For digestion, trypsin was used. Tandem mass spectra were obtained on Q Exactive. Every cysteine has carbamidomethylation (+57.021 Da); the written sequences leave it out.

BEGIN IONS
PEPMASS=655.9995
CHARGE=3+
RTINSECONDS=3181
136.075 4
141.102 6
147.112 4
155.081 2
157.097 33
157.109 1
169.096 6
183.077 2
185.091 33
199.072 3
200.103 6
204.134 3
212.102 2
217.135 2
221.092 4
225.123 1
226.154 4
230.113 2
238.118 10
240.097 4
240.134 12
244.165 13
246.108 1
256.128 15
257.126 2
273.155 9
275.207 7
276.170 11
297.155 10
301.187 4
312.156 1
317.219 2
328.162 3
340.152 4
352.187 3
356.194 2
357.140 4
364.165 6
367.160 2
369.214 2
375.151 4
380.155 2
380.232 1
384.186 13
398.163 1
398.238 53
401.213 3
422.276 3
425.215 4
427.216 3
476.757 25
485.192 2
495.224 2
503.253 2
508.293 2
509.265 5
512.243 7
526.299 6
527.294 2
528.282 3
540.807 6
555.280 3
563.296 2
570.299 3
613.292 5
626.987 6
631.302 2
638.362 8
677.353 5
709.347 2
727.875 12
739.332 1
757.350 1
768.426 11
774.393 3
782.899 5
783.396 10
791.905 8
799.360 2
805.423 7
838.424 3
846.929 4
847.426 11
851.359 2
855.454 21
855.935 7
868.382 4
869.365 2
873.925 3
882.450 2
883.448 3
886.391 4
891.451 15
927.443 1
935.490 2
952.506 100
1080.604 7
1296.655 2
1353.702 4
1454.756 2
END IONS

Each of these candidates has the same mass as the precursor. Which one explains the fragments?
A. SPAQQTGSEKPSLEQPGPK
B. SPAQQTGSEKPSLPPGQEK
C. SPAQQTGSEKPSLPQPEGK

A, that is, SPAQQTGSEKPSLEQPGPK.

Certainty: firm
Peak assignments: 952.506 = y_9; 398.238 = y_4; 157.097 = a_2; 185.091 = b_2; 476.757 = y_9++; 855.454 = y_8; 891.451 = y_17++; 256.128 = b_3; 384.186 = b_4; 244.165 = y_2; 727.875 = y_14++; 847.426 = y_16-NH3++; 768.426 = y_7; 297.155 = internal PAQ; 238.118 = b_3-H2O; 783.396 = y_15-NH3++; 791.905 = y_15++; 1080.604 = y_10; 512.243 = b_5; 855.935 = y_16++; 626.987 = y_18+++; 200.103 = internal AQ; 526.299 = y_5; 540.807 = y_10++; 141.102 = internal PA-CO; 169.096 = internal PA; 677.353 = y_13++; 509.265 = y_5-NH3; 613.292 = b_6; 782.899 = y_15-H2O++; 301.187 = y_3; 1353.702 = y_13; 425.215 = internal PAQQ; 868.382 = b_9-H2O; 846.929 = y_16-H2O++; 886.391 = b_9; 375.151 = internal TGSE; 147.112 = y_1; 226.154 = y_2-H2O; 838.424 = y_8-NH3; 328.162 = internal AQQ; 427.216 = internal PSLE; 356.194 = a_4; 257.126 = internal QQ; 367.160 = b_4-NH3; 495.224 = b_5-NH3; 1454.756 = y_14; 935.490 = y_9-NH3; 869.365 = b_9-NH3; 882.450 = y_17-H2O++; 230.113 = internal QT; 212.102 = internal QT-H2O; 155.081 = internal PG; 757.350 = b_8; 739.332 = b_8-H2O; 246.108 = internal TGS